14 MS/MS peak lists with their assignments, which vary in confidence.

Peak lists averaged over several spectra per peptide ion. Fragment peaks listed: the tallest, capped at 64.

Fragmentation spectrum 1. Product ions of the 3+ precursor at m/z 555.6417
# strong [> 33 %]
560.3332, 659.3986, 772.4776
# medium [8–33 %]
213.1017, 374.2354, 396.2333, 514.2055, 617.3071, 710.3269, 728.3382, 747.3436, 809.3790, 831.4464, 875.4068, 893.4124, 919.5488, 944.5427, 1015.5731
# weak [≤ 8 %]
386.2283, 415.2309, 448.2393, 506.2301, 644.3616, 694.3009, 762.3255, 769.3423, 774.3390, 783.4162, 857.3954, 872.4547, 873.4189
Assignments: y(4) 374.24; y(6) 560.33; b(6) 617.31; y(7) 659.40; b(7)-H2O 728.34; y(8) 772.48; b(8)-H2O 875.41; b(8) 893.41; y(9) 919.55
First choice: TLSSLDEFLVSVGAVK
Probability correct: 90%

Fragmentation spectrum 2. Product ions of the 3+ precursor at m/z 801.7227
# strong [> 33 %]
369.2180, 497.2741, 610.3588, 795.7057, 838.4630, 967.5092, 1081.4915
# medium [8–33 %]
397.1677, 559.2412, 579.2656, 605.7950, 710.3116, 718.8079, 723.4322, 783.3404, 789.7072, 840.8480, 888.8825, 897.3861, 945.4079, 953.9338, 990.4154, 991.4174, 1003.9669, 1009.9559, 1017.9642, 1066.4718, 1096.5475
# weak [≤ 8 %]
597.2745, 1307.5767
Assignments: y(3) 369.22; b(4)-NH3 397.17; y(4) 497.27; b(13)++ 597.27; y(10)++ 605.80; y(5) 610.36; b(15)-NH3++ 710.31; b(15)++ 718.81; y(6) 723.43; b(16)++ 783.34; precursor-H2O+++ 795.71; y(7) 838.46; b(17)++ 840.85; b(18)-NH3++ 888.88; b(18)++ 897.39; b(19)-NH3++ 945.41; b(19)++ 953.93; y(8) 967.51; b(11)-NH3 990.42; b(20)++ 1017.96; b(21)++ 1066.47; y(21)++ 1081.49; y(9) 1096.55; b(14) 1307.58
First choice: QIGDAAGHEGASVNEEDLIQPPR
Probability correct: 90%

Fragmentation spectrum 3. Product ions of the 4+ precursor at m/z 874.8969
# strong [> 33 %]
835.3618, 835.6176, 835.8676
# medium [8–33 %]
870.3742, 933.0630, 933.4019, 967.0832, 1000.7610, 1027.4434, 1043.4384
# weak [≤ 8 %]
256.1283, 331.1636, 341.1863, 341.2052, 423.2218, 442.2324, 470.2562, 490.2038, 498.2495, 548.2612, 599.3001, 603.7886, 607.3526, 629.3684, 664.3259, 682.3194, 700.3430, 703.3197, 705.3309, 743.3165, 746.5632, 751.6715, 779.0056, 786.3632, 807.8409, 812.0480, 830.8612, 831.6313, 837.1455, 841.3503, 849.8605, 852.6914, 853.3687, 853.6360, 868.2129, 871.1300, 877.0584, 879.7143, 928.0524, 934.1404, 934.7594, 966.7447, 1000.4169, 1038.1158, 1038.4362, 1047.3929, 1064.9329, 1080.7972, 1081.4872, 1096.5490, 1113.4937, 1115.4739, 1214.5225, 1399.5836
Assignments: b(3) 256.13; a(5) 470.26; b(5) 498.25; b(6) 599.30; b(7)-H2O 682.32; b(7) 700.34; y(6) 703.32; y(30)++++ 835.36; y(30)++++ isotope 835.62; y(30)++++ 2nd isotope 835.87; y(22)+++ 852.69; precursor-H2O++++ 870.37; y(25)+++ 933.06; y(25)+++ isotope 933.40; y(26)+++ 966.74; y(26)+++ isotope 967.08; y(27)+++ 1000.42; y(27)+++ isotope 1000.76; y(28)+++ 1043.44; y(30)+++ 1113.49
First choice: SAPIETTPGSETVVDDC[+57.0215]IHHEDTSSKPSEENK
Probability correct: 90%

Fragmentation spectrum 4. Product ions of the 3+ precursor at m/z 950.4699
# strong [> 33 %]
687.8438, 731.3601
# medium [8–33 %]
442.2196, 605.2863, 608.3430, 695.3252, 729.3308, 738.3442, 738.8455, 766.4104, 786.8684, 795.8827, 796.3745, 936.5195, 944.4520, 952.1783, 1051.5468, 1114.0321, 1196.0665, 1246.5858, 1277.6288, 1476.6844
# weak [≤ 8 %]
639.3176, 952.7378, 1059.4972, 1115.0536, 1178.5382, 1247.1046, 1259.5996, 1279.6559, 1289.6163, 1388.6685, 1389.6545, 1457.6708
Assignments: b(5)-H2O 442.22; b(6)-H2O 605.29; y(5) 608.34; y(12)++ 639.32; y(13)++ 687.84; b(14)-H2O++ 729.33; y(14)++ 731.36; b(14)++ 738.34; b(14)++ isotope 738.85; y(7) 766.41; b(15)++ 786.87; y(15)++ 795.88; y(15)++ isotope 796.37; y(9) 936.52; precursor-H2O+++ 944.45; y(10) 1051.55; b(10) 1059.50; y(21)++ 1114.03; b(23)++ 1178.54; b(12) 1259.60; y(12) 1277.63; y(24)++ 1289.62; b(13) 1388.67; b(13) isotope 1389.65; b(14)-H2O 1457.67
First choice: SAISTYAIDHSLESPPEN[+0.9840]GIASNPHLK
Probability correct: 90%

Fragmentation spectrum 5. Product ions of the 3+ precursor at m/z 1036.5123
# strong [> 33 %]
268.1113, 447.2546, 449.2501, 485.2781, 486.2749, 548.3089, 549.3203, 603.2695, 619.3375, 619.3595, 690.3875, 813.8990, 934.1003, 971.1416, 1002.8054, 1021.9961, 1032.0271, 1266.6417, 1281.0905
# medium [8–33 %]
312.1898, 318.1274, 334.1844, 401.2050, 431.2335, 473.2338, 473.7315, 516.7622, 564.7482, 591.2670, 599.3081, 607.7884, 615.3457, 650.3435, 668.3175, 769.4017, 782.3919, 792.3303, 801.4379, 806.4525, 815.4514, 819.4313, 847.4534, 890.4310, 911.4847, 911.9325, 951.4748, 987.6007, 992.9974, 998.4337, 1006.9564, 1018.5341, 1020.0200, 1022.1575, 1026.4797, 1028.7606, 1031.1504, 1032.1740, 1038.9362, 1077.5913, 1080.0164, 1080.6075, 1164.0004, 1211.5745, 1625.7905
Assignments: b(3) 312.19; b(8)-H2O++ 401.21; b(4)-H2O 431.23; b(4) 449.25; y(8)++ 473.23; y(8)++ isotope 473.73; y(4) 485.28; y(4) isotope 486.27; b(5) 548.31; b(6) 619.36; b(7) 690.39; y(14)-H2O++ 769.40; b(8) 819.43
First choice: TPLHVAAEMVC[+57.0215]PDMVAVLLDHHADPNVR
Probability correct: 90%

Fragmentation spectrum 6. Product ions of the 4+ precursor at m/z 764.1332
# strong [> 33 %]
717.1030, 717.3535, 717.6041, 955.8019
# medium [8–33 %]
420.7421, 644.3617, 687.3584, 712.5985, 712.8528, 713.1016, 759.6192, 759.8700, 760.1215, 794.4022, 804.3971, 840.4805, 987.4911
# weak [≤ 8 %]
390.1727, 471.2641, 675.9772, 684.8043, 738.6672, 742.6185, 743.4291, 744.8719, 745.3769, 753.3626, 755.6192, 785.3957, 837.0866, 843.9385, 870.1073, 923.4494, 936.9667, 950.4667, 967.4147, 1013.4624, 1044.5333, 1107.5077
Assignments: y(7)++ 420.74; y(8)++ 471.26; y(5) 644.36; y(12)++ 687.36; y(26)++++ 717.10; y(26)++++ isotope 717.35; y(26)++++ 2nd isotope 717.60; b(21)+++ 738.67; y(6) 743.43; y(13)++ 744.87; y(13)++ isotope 745.38; precursor-H2O++++ 759.62; precursor-NH3++++ 759.87; precursor-NH3++++ isotope 760.12; y(14)-H2O++ 785.40; y(14)++ 794.40; y(23)+++ 837.09; y(7) 840.48; y(15)++ 843.94; y(24)+++ 870.11; y(25)+++ 923.45; y(17)++ 936.97; y(26)+++ 955.80; b(9) 967.41; y(18)++ 987.49; b(21)++ 1107.51
First choice: STPC[+57.0215]VVGHEITGEVVDHGTHTPVEIINR
Probability correct: 99%

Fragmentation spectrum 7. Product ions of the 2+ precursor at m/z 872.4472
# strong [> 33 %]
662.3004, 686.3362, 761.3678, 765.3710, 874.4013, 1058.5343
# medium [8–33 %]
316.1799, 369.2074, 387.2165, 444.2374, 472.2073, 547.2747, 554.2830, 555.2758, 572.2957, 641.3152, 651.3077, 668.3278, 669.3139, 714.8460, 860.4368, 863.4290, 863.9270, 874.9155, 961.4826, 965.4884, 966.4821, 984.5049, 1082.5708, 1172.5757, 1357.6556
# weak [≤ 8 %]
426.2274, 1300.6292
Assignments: b(3) 316.18; b(4)-H2O 369.21; b(4) 387.22; b(5)-H2O 426.23; b(5) 444.24; y(5) 547.27; b(6)-H2O 554.28; b(6)-NH3 555.28; b(6) 572.30; y(6) 662.30; b(7)-H2O 668.33; b(7)-NH3 669.31; b(7) 686.34; y(14)++ 714.85; y(7) 761.37; y(15)++ 765.37; y(8) 860.44; precursor-H2O++ 863.43; precursor-NH3++ 863.93; y(9) 961.48; b(10)-H2O 965.49; b(10)-NH3 966.48; y(10) 1058.53; b(11) 1082.57; y(11) 1172.58; y(12) 1300.63; y(13) 1357.66
First choice: TLTAGQNPTVVDTDVGR
Probability correct: 99%

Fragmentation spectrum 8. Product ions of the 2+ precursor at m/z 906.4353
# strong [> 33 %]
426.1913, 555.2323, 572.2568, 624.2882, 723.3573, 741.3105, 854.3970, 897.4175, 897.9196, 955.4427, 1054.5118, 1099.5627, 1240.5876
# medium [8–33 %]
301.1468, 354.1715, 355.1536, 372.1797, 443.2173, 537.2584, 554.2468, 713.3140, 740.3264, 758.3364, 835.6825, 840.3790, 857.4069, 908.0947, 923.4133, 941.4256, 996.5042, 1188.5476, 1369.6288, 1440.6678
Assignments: b(3) 301.15; b(4)-H2O 354.17; b(4)-NH3 355.15; b(4) 372.18; b(5)-NH3 426.19; b(5) 443.22; y(4) 537.26; b(6)-H2O 554.25; b(6)-NH3 555.23; b(6) 572.26; y(5) 624.29; y(6) 723.36; b(7)-H2O 740.33; b(7)-NH3 741.31; b(7) 758.34; b(8)-NH3 840.38; y(7) 854.40; b(8) 857.41; precursor-H2O++ 897.42; precursor-NH3++ 897.92; b(9)-NH3 941.43; y(8) 955.44; y(9) 1054.51; b(11) 1188.55; y(10) 1240.59; y(11) 1369.63; y(12) 1440.67
First choice: QATAAEWVTMVSDFQK
Probability correct: 99%

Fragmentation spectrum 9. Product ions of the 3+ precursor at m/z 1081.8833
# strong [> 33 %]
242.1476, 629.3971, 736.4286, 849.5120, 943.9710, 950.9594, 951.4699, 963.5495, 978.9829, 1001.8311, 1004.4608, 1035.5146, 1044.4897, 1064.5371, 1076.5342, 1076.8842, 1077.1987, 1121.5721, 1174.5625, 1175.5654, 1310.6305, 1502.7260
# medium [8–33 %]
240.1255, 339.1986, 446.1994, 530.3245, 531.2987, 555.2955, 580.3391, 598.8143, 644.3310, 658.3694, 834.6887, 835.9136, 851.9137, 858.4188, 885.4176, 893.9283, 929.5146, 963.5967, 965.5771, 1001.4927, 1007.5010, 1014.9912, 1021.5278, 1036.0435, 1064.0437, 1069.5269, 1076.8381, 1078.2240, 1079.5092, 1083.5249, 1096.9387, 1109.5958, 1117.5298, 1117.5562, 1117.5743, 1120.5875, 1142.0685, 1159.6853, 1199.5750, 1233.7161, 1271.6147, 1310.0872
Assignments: b(2) 242.15; b(3) 339.20; y(4)-H2O 446.20; y(12)++ 644.33; b(17)-NH3++ 885.42; b(17)++ 893.93; b(19)++ 978.98; y(29)+++ 1001.49; y(9) 1004.46; b(20)++ 1035.51; b(21)++ 1064.04; b(21)++ isotope 1064.54; y(10) 1117.56; b(22)++ 1120.59; y(11) 1174.56; y(11) isotope 1175.57
First choice: QIPAATGPADWHEALDIVALGLPEQSVEGMK
Probability correct: 60%
Could also be: something unlisted [40%]

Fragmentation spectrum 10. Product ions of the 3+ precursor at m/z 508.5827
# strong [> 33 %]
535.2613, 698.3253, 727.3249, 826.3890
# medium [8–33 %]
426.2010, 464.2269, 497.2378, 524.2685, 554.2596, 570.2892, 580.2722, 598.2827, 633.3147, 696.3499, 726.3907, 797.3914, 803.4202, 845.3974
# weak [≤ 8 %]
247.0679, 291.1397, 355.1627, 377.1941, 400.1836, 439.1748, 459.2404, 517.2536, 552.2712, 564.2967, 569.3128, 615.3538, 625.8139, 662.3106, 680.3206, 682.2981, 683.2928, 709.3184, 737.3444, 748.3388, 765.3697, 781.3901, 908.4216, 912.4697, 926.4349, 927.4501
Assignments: b(7)-H2O++ 355.16; y(3) 377.19; b(4) 426.20; y(4) 464.23; b(5) 497.24; y(5)-H2O 517.25; y(5) 535.26; a(6) 570.29; b(6)-H2O 580.27; b(6) 598.28; y(6)-H2O 680.32; y(6) 698.33; b(7)-H2O 709.32; b(7) 727.32; y(7) 797.39; b(8) 826.39; y(8)-H2O 908.42; y(8) 926.43; y(8) isotope 927.45
First choice: RPGDATEVYASTEK
Probability correct: 99%

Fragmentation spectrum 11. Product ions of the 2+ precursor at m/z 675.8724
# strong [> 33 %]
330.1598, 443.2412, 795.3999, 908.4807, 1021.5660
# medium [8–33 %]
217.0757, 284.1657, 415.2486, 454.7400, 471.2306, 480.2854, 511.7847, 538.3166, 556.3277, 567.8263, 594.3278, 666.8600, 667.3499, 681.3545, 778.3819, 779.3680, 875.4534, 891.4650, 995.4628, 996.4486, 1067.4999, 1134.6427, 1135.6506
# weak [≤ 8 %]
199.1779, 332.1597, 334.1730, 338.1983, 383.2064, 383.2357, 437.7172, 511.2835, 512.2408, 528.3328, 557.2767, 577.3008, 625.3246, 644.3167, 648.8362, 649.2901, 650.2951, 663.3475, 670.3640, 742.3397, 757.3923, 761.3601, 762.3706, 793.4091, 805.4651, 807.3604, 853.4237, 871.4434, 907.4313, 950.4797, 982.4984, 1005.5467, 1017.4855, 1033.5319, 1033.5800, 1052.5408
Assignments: b(2) 217.08; y(2) 284.17; b(3) 330.16; y(3) 383.24; a(4) 415.25; b(4) 443.24; y(8)++ 454.74; y(4) 480.29; y(9)++ 511.28; a(5) 528.33; b(5)-H2O 538.32; b(5) 556.33; y(10)++ 567.83; y(5)-NH3 577.30; y(5) 594.33; y(6)-H2O 663.35; precursor-H2O++ 666.86; precursor-NH3++ 667.35; b(6) 670.36; y(6) 681.35; b(7) 757.39; y(7)-NH3 778.38; y(7) 795.40; b(8)-H2O 853.42; b(8) 871.44; y(8)-NH3 891.47; y(8) 908.48; b(9)-H2O 950.48; y(9) 1021.57; y(10) 1134.64; y(10) isotope 1135.65
First choice: SELLLNSNPVHK
Probability correct: 99%

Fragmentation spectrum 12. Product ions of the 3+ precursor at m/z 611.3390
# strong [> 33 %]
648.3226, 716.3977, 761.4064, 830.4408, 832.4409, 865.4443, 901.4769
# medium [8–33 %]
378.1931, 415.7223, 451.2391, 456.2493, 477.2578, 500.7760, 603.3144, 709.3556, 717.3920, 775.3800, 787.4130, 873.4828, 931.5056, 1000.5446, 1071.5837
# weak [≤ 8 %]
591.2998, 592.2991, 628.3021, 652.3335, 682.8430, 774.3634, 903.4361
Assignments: y(4) 378.19; b(7)++ 415.72; b(8)++ 451.24; b(4) 456.25; y(5) 477.26; b(9)++ 500.78; y(6) 591.30; b(5) 603.31; y(7) 648.32; b(6) 716.40; b(6) isotope 717.39; y(8) 761.41; b(7) 830.44; y(9) 832.44; a(8) 873.48; b(8) 901.48; y(10) 931.51; b(9) 1000.54; b(10) 1071.58
First choice: RPTTFLNAVALGNVSSGK
Probability correct: 99%

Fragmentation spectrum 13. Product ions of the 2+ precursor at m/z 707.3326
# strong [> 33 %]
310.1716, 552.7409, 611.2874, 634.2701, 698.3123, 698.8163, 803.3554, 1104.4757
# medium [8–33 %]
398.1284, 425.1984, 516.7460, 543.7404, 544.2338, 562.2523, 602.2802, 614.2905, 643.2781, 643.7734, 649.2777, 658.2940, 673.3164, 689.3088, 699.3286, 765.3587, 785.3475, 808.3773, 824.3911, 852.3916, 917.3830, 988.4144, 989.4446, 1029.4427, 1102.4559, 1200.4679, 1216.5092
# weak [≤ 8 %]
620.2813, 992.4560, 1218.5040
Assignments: y(2) 310.17; y(3) 425.20; b(10)-H2O++ 543.74; b(10)-H2O++ isotope 544.23; b(10)++ 552.74; y(4) 562.25; b(5) 611.29; b(11)++ 634.27; y(5) 649.28; precursor-H2O++ 698.31; precursor-NH3++ 698.82; precursor-NH3++ isotope 699.33; b(7) 765.36; y(7)-H2O 785.35; y(7) 803.36; a(8) 824.39; b(8) 852.39; b(9) 989.44; y(9) 1029.44; b(10) 1104.48
First choice: RPMPEPGSHDYK
Probability correct: 99%

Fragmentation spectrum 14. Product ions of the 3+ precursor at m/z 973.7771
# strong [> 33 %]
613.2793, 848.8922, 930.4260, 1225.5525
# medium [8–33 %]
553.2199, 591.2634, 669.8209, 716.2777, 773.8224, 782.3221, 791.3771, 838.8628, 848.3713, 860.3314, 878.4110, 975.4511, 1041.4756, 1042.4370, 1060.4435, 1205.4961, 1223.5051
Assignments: b(5) 553.22; y(5) 591.26; y(11)++ 613.28; y(12)++ 669.82; b(6) 716.28; y(7) 791.38; y(16)++ 848.89; b(8) 860.33; y(8) 878.41; y(17)++ 930.43; y(9) 1041.48; b(10)-H2O 1042.44; b(10) 1060.44; b(11)-H2O 1205.50; b(11) 1223.51; y(11) 1225.55
First choice: SSYSQYGSSIYPSSSLPSYSSIDDVSR
Probability correct: 90%

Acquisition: Source species: Zea mays. Acquired with CID fragmentation.